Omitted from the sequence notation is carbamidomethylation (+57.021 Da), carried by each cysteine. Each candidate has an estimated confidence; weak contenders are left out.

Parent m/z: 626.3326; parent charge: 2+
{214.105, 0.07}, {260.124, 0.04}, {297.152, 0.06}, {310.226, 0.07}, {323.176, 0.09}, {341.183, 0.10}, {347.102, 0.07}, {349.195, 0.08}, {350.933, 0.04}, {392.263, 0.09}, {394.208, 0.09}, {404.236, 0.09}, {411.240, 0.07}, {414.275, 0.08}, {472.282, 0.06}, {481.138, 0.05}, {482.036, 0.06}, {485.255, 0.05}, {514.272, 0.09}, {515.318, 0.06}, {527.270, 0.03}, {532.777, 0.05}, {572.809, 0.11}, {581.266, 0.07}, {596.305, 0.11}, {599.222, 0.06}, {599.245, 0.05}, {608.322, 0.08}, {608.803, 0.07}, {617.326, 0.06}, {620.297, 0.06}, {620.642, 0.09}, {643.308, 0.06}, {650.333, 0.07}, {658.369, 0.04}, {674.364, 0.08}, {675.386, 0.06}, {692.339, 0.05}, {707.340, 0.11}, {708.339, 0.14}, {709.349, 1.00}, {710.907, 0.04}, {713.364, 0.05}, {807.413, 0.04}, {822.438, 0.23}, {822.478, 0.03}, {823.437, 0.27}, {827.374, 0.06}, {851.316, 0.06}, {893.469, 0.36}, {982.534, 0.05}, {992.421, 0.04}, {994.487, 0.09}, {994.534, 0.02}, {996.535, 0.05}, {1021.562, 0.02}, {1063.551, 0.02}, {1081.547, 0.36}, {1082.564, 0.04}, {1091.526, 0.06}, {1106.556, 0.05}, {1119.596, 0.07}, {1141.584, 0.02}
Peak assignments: y6 709.349, y7 +I 822.438, y8 +A 893.469, y10 +ST 1081.547, b4-H2O 341.183, parent-H2O++ 617.326, internal STA 260.124
Suggested sequence: AVSTAISEAFQK
Confidence: 0.90
Chemical formula: C55H90N14O19
Intensity explained: 37%
Bonds covered: 4 of 11
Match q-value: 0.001
Observed mass: 1250.651 Da
Stretches of unproven order: A1-V2, S3-T4, S7-K12

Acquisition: Species: Nicotiana benthamiana. Sample details: material: leaf; treatment: TurboID-EYFP-p14 (bait); extract: streptavidin enrichment of biotinylated proteins; dose: 200 µM biotin; time: 40 h post-infiltration plus 6 h biotin; method: timsTOF Pro 2, DDA. Digestion of the proteins employed trypsin.